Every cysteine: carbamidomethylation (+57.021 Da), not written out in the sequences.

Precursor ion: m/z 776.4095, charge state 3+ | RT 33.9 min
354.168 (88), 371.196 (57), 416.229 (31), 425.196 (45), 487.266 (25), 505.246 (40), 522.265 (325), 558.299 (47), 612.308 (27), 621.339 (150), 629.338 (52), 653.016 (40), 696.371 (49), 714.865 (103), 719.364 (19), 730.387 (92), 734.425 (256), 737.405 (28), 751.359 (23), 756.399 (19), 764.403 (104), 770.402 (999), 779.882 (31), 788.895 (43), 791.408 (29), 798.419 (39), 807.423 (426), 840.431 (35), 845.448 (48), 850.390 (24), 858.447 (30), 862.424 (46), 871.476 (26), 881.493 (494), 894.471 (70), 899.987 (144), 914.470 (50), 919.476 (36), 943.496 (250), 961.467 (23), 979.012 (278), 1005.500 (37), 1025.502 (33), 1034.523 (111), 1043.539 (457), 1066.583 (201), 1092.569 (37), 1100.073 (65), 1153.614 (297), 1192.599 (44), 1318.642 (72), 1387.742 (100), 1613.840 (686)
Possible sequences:
- QLEASGKPESFSGKFLVPSYR [0.99]
PTMs: none
Precursor error: +4.7 ppm
Matched intensity: 79%
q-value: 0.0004
Measured neutral mass: 2326.207 Da
Residues whose order the peaks leave open: P8-E9, S10-G13, P18-R21
Fragment ions: 770.402 p-H2O(3+) | 1613.840 y14 | 881.493 y7 | 1043.539 y19(2+) | 807.423 y14(2+) | 522.265 y4 | 979.012 y18(2+) | 734.425 y6 | 943.496 y17(2+) | 621.339 y5 | 899.987 y16(2+) | 1034.523 y19-H2O(2+) | 714.865 b14-H2O(2+) | 1387.742 y12 | 354.168 b3-NH3 | 1318.642 b13 | 894.471 b17-H2O(2+) | 1100.073 y20(2+) | 371.196 b3 | 696.371 b7-H2O | 425.196 b4-NH3 | 788.895 b15-NH3(2+) | 653.016 y18(3+) | 505.246 y4-NH3 | 798.419 y14-H2O(2+) | 871.476 y15(2+)

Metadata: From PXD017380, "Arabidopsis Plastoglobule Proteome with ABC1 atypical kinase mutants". The analysed material came from Arabidopsis thaliana. Sample details: strain: Col-0; time: 2.5 weeks growth; medium: soil, 16 hour photoperiod. Protease for the digest: trypsin. Acquisition instrument: Q Exactive.